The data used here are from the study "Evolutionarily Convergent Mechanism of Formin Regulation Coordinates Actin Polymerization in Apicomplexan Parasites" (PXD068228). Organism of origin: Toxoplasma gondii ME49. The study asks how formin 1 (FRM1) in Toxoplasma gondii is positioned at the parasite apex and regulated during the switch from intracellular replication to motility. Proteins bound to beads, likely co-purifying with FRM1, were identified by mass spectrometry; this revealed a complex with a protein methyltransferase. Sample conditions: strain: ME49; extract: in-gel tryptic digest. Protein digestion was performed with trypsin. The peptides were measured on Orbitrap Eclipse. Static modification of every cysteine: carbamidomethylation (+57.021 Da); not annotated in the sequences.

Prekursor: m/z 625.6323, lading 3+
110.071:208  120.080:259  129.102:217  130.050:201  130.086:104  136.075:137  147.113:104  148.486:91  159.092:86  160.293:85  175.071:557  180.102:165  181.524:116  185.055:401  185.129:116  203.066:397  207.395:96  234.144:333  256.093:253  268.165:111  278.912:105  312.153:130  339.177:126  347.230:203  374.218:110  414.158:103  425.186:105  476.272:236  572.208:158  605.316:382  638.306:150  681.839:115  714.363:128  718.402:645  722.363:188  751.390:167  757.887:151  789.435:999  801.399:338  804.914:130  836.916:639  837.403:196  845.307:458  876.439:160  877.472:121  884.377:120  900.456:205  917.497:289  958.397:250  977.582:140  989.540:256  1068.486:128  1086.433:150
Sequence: DSASAHEM(+15.99)LQALEELSK, probability 99%
Elemental formula: C77H127N21O31S
Calculated monoisotopic mass: 1873.8728 Da
Precursor mass error: +1.2 ppm
Matched intensity: 65%
Bonds covered: 13 of 16
Residues whose order the peaks leave open: D1-S2, H6-M8
Marked peaks:
110.071,Imm-H
129.102,y1-H2O
130.086,y1-NH3
147.113,y1
175.071,a2
185.055,b2-H2O
185.129,int(AL)
203.066,b2
234.144,y2
256.093,b3-H2O
347.230,y3
414.158,b5-H2O
476.272,y4
605.316,y5
718.402,y6
722.363,y12++
757.887,y13++
789.435,y7
801.399,y14++
804.914,y15-CH4SO++
836.916,y15++
845.307,b8
917.497,y8
958.397,b9